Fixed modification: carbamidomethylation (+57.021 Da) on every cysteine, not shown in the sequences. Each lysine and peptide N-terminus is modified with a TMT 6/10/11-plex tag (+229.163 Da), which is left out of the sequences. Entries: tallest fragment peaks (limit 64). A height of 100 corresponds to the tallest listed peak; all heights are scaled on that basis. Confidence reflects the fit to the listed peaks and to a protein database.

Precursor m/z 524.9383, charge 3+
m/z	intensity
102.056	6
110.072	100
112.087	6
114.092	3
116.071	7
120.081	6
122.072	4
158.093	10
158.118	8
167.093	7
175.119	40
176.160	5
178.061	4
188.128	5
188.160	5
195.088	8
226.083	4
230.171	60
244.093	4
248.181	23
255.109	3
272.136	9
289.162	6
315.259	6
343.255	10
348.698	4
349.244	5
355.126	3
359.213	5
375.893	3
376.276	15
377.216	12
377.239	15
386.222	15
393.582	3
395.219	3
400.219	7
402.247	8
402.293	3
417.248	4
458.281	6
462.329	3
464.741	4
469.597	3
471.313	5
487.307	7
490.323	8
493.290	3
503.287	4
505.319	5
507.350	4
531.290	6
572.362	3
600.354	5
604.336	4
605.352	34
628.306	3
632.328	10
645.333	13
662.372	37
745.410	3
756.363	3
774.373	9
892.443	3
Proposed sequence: FLN[Deamidated]GHENEINR
Estimated confidence: 0.99
Mods: deamidation on N3 | Calculated monoisotopic mass: 1571.7895 Da | Error: +2.3 ppm | Bond coverage: 10 of 10 | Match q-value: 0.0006 | Protein: Xin actin-binding repeat-containing protein 2 (Xirp2, Q4U4S6) | Location: 3064-3074 | Protein's organism: Mus musculus
Assignments: 175.119 -> y1; 289.162 -> y2; 402.247 -> y3; 531.290 -> y4; 645.333 -> y5; 774.373 -> y6; 377.239 -> b1; 490.323 -> b2; 605.352 -> b3; 662.372 -> b4; 400.219 -> b5 2+; 464.741 -> b6 2+; 158.093 -> y1-NH3; 272.136 -> y2-NH3; 628.306 -> y5-NH3; 756.363 -> y6-H2O; 349.244 -> a1; 462.329 -> a2; 167.093 -> int. GH-CO; 195.088 -> int. GH; 226.083 -> int. EN-H2O; 244.093 -> int. EN; 102.056 -> imm. E; 110.072 -> imm. H; 112.087 -> imm. R-NH3; 120.081 -> imm. F; 230.171 -> tag ion

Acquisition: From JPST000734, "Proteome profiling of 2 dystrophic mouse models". The origin of the sample is Mus musculus. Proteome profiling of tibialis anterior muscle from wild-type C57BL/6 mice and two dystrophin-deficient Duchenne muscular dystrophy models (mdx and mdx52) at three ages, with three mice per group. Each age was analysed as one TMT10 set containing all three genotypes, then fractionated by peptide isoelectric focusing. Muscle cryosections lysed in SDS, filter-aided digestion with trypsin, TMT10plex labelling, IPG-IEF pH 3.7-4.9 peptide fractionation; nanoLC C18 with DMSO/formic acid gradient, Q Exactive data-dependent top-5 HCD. The sample: strain: C57BL/6 background; material: tibialis anterior muscle; health: mixed: healthy and Duchenne muscular dystrophy models; time: 80 weeks of age; multiplexed genotypes: wild type, mdx, mdx52 (3 mice each); fraction: IEF fraction 53. Digestion of the proteins employed trypsin. The peptide ions were fragmented by HCD; the mass spectrometer was Q Exactive.